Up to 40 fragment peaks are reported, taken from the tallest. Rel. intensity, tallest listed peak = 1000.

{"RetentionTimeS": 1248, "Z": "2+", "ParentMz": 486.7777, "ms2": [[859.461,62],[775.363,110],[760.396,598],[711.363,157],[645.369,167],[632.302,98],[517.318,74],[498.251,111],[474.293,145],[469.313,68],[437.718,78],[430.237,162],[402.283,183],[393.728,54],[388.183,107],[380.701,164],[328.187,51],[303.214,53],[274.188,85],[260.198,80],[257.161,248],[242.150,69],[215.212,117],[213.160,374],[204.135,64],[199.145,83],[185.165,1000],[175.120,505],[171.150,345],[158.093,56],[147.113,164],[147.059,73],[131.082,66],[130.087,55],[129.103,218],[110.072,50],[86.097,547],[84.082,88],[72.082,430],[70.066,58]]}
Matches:
1. LVDQDVRK: confident
Modifications: none
Share of listed intensity explained: 60%
Cleavages seen: 6 of 7
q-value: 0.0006
From protein: Similar to Uncharacterized protein conserved in bacteria with a cystatin-like fold (Esi_0027_0131, D7FUF8)
Position in protein: 40-47
Taxon: Ectocarpus siliculosus
Neutral mass: 971.541 Da
What each peak is: V immonium = 72.082; K-NH3 immonium = 84.082; L/I immonium = 86.097; y1-H2O = 129.103; y1-NH3 = 130.087; y1 = 147.113; a2 = 185.165; b2 = 213.160; y2 = 303.214; b3 = 328.187; y6++ = 380.701; y3 = 402.283; y7++ = 430.237; y5 = 645.369; y6 = 760.396; y7 = 859.461

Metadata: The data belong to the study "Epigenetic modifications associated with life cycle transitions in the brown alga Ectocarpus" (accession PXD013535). Species sampled: Ectocarpus siliculosus. The sample: strain: Ec32; material: histones from isolated nuclei; extract: acid-extracted histones, SDS-PAGE gel band, protease digest. Digested with trypsin. The instrument in this experiment was Q Exactive HF-X; ions were fragmented by HCD.